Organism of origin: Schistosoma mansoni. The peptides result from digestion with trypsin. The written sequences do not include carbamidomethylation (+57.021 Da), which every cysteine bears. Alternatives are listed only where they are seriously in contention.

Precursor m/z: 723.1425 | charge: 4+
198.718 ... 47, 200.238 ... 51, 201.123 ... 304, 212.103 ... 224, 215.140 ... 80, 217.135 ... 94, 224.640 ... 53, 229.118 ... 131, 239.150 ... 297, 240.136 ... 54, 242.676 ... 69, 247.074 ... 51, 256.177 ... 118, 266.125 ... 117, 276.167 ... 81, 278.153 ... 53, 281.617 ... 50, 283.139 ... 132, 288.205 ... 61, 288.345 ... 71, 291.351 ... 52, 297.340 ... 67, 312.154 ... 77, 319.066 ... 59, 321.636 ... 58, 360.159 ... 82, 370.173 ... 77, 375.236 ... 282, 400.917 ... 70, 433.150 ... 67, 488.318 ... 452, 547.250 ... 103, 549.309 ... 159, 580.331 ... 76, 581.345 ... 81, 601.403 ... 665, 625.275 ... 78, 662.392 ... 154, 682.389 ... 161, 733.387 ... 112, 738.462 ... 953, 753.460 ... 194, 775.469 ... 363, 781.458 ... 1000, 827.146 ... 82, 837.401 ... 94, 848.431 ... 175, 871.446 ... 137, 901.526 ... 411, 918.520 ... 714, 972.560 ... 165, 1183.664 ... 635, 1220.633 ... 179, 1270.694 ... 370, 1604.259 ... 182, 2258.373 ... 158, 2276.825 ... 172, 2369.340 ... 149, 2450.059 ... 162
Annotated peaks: 276.167 [y2] | 375.236 [y3] | 488.318 [y4] | 601.403 [y5] | 738.462 [y6] | 901.526 [y7] | 972.560 [y8] | 1183.664 [y10] | 1270.694 [y11] | 256.177 [b2] | 581.345 [b5] | 682.389 [b6] | 781.458 [b7] | 918.520 [b8] | 580.331 [b10^2+] | 239.150 [b2-NH3] | 753.460 [a7] | 201.123 [int(TV)] | 212.103 [int(PN)] | 215.140 [int(LT)] | 229.118 [int(LD)] | 247.074 [int(MD)] | 266.125 [int(HQ)] | 283.139 [int(PNA)] | 360.159 [int(LMD)] | 370.173 [int(SPNA)]
Top candidate: VRPLDTVHQLMDLTSPNAYHLIVTR 99%
PTMs: none | Elemental formula: C128H209N37O37S | Calculated mass: 2888.5331 Da | Precursor mass error: +2.7 ppm | Matched intensity: 69% | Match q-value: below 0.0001 | Protein match: Ceramidase (A0A3Q0KUG7) | Species: Schistosoma mansoni | Precursor neutral mass: 2888.541 Da | Residues whose order the peaks leave open: V1-R2, P3-D5, Q9-L10, M11-T14, P16-N17, T24-R25